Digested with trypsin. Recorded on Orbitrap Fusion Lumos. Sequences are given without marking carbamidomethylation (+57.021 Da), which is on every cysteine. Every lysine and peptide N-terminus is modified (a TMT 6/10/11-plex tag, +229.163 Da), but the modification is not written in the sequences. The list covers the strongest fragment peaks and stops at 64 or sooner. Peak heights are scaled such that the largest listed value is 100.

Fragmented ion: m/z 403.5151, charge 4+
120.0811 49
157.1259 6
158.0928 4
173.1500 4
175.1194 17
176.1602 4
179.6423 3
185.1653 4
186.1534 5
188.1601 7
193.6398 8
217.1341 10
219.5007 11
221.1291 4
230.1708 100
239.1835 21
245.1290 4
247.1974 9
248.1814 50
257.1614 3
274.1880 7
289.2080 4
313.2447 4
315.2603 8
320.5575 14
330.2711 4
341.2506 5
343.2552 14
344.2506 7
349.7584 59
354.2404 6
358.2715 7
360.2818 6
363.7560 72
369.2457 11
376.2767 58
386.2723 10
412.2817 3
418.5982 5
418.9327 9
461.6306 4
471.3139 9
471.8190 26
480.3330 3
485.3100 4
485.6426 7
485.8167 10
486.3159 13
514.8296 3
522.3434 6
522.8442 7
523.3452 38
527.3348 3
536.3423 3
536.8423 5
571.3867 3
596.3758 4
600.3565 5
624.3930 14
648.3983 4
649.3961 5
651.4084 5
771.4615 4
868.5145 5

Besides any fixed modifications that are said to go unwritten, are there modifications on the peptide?
None.

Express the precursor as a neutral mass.
By the relation M = (m/z − 1.00728) × 4, M is 1610.031 Da.

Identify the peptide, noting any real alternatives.
RKPFTFK 0.99

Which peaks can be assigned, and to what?
| m/z | ion |
|---|---|
| 376.2767 | y1 |
| 523.3452 | y2 |
| 624.3930 | y3 |
| 771.4615 | y4 |
| 868.5145 | y5 |
| 386.2723 | b1 |
| 193.6398 | b1²⁺ |
| 363.7560 | b2-NH3²⁺ |
| 412.2817 | b3-NH3²⁺ |
| 485.8167 | b4-NH3²⁺ |
| 536.3423 | b5-NH3²⁺ |
| 120.0811 | imm. F |
| 230.1708 | intact tag |

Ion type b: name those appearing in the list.
b1.

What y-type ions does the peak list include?
y1, y2, y3, y4 and y5.